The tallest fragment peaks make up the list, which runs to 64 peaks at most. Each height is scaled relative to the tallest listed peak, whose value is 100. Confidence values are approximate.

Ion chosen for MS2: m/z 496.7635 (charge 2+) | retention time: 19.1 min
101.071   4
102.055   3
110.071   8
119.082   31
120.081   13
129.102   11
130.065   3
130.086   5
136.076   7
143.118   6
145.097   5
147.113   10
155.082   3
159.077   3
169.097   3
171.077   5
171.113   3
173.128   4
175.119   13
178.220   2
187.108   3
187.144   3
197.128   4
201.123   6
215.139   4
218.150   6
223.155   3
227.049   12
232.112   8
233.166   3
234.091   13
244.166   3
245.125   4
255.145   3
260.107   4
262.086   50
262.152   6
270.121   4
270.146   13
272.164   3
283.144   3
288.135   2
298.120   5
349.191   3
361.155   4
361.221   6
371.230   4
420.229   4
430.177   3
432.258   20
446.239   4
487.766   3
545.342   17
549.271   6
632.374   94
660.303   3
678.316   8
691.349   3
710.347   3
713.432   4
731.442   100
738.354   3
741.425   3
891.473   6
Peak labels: 175.119 y1 | 262.152 y2 | 361.221 y3 | 432.258 y4 | 545.342 y5 | 632.374 y6 | 731.442 y7 | 891.473 y8 | 446.239 y8(2+) | 262.086 b2 | 361.155 b3 | 245.125 y2-NH3 | 713.432 y7-H2O | 430.177 b4-H2O | 234.091 a2 | 143.118 int AV-CO | 169.097 int VS-H2O | 171.113 int AV | 173.128 int SL-CO | 187.108 int VS | 201.123 int SL | 232.112 int C[Carbamidomethyl]V-CO | 260.107 int C[Carbamidomethyl]V | 272.164 int SLA | 371.230 int VSLA
Peptide candidates: {"TC[Carbamidomethyl]VSLAVSR": "99%"}
Mods: carbamidomethylation on C2
Theoretical neutral mass: 991.5121 Da
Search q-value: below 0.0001
From protein: AP-2 complex subunit alpha-1 (AP2A1, O95782)
Observed mass: 991.512 Da

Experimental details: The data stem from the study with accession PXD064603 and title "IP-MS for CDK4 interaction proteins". The sample originates from Homo sapiens. Conditions of this sample: strain: HEK-293T; material: cells; genotype: Flag empty vector; treatment: anti-Flag immunoprecipitation; time: 48 h after transfection; extract: Flag M2-agarose pull-down, SDS-PAGE. Peptides were generated by digestion with trypsin. The fragmentation method was HCD, and the measurements were made on Orbitrap Fusion Lumos.